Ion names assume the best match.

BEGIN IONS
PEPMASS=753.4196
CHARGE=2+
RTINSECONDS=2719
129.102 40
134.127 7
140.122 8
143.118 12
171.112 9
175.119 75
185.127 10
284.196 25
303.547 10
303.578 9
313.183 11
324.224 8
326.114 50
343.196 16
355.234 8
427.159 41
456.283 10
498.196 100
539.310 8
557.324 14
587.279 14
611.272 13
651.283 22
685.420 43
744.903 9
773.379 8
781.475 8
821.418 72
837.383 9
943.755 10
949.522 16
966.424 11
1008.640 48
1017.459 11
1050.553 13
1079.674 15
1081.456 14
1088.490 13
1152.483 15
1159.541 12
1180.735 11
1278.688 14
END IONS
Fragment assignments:
y1 +R: 175.12
y2 +C(+47.98): 326.11
y3 +T: 427.16
y4 +A: 498.20
y5 +I: 611.27
y7 +PL: 821.42
y8 +K: 949.52
y9 +T: 1050.55
y11 +DL: 1278.69
b3 +KVD: 343.20
b4 +L: 456.28
b5 +T: 557.32
b6 +K: 685.42
b9 +PLI: 1008.64
b10 +A: 1079.67
b11 +T: 1180.74
b5-H2O: 539.31
precursor-NH3++: 744.90
int(IA): 185.13
int(PLI): 324.22
Putative peptide: KVDLTKPLIATC(+47.98)R, 0.90
Mods: trioxidation on C12
Precursor error: -2.4 ppm
Matched intensity: 67%
Protein: Thiosulfate sulfurtransferase (TST, P00586)
Location: 237-249
Order not shown by the fragments: K1-V2, P7-L8

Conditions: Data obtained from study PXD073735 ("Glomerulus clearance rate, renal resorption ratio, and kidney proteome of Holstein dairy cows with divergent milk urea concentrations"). Organism(s): Bos taurus. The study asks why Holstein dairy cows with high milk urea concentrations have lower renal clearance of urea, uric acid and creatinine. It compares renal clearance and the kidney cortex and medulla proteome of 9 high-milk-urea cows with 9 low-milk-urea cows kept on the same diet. The digestion used trypsin. Spectra from Q Exactive HF.